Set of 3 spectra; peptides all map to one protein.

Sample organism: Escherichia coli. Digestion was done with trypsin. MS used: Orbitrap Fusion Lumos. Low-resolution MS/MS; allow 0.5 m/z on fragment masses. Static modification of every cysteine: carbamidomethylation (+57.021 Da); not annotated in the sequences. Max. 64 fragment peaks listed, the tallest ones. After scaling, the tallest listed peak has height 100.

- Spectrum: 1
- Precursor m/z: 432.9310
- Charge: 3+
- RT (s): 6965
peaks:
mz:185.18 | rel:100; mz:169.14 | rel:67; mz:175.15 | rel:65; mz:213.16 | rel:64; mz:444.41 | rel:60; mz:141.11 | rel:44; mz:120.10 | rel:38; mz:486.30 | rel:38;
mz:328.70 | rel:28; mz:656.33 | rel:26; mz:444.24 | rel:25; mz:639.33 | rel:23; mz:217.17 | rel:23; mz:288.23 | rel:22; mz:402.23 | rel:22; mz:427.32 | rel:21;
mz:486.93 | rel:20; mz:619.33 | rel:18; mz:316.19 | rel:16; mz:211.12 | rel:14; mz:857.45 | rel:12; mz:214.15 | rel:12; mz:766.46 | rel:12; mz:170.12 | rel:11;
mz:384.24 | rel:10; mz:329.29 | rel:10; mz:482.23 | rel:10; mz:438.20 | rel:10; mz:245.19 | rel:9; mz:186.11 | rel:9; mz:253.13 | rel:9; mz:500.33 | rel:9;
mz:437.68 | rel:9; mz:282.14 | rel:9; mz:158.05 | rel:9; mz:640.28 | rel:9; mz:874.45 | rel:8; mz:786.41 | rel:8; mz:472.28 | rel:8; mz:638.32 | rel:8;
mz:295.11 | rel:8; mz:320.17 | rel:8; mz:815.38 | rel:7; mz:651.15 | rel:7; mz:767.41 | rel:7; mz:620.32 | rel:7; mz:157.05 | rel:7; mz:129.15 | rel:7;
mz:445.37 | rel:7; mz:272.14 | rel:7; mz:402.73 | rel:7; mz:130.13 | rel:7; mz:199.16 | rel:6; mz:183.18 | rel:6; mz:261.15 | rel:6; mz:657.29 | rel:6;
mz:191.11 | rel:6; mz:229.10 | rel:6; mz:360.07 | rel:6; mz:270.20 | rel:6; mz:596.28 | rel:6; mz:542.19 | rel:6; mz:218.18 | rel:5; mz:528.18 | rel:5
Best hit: VLLPAFPDIRR
Confidence in the match: confident, 99%
What each peak is: y1+ 175.15, y3+ 444.41, y5+ 656.33, y5++ 328.70, y6++ 402.23, y7+ 874.45, y7++ 438.20, y8++ 486.30, b2+ 213.16, y1-NH3+ 158.05, a2+ 185.18, F immonium 120.10, y3+ M+1 445.37, y5+ M+1 657.29

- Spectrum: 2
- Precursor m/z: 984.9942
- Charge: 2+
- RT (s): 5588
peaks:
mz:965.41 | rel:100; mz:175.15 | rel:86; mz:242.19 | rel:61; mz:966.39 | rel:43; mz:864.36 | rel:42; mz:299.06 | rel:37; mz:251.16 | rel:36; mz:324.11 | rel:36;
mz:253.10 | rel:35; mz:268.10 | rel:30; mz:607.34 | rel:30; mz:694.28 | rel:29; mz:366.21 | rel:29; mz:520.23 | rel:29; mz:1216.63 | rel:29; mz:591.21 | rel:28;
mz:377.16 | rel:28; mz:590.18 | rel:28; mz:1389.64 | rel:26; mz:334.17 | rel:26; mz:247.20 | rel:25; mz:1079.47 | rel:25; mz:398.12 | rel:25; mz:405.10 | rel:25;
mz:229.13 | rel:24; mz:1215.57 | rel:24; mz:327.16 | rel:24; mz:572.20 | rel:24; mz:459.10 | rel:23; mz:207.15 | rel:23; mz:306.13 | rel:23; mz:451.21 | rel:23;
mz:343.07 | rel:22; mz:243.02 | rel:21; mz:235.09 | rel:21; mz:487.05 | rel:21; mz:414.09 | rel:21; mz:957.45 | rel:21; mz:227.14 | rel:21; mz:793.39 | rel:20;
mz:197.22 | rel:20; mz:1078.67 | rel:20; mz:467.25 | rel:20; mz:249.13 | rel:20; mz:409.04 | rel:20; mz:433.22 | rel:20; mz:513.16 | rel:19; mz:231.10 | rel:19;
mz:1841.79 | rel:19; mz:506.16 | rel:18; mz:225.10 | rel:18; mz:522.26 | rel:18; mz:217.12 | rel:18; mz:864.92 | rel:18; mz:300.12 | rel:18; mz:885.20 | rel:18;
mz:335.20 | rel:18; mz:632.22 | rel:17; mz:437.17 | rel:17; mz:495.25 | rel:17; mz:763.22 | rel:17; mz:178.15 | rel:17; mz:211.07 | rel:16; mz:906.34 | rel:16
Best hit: AGLYYADHITAVSPTYAR
Confidence in the match: confident, 99%
What each peak is: y1+ 175.15, y3+ 409.04, y5+ 607.34, y6+ 694.28, y7+ 793.39, y8+ 864.36, y9+ 965.41, y11+ 1215.57, b3+ 242.19, b4+ 405.10, y2-NH3+ 229.13, y5-NH3+ 590.18, b3-NH3+ 225.10, a4+ 377.16, y9+ M+1 966.39

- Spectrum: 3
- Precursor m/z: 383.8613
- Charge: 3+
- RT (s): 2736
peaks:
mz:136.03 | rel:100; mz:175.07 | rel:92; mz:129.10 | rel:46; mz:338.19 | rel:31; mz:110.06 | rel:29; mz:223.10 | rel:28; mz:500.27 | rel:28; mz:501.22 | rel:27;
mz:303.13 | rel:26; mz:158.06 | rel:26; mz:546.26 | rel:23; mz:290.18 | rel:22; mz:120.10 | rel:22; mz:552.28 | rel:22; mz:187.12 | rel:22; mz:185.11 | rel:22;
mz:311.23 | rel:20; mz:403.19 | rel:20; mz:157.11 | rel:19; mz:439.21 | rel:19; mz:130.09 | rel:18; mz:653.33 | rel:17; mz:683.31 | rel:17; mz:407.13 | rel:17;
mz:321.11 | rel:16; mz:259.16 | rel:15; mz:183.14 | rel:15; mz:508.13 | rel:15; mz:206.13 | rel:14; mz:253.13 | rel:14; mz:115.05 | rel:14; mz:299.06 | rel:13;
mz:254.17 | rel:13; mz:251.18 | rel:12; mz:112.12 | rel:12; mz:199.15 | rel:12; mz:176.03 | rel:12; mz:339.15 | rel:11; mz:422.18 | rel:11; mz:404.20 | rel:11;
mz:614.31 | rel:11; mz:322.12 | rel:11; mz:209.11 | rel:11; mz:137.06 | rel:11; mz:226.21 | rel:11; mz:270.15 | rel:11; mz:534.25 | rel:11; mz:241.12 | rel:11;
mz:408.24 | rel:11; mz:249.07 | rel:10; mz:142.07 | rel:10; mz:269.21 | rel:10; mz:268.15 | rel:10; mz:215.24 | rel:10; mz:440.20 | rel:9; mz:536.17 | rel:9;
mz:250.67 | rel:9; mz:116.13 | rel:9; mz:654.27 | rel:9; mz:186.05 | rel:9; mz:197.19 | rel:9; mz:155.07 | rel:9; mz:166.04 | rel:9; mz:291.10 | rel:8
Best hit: SYRELYYR
Confidence in the match: confident, 99%
What each peak is: y1+ 175.07, y2+ 338.19, y4+ 614.31, b3+ 407.13, b4+ 536.17, a2+ 223.10, b2+ or y3++ 251.18, Y immonium 136.03

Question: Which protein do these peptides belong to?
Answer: Glycogen synthase (glgA, P0A6V0).

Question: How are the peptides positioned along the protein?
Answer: VLLPAFPDIRR (39-49), AGLYYADHITAVSPTYAR (200-217), SYRELYYR (468-475).

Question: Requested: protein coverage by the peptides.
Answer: 37 of 477 residues; coverage 8%.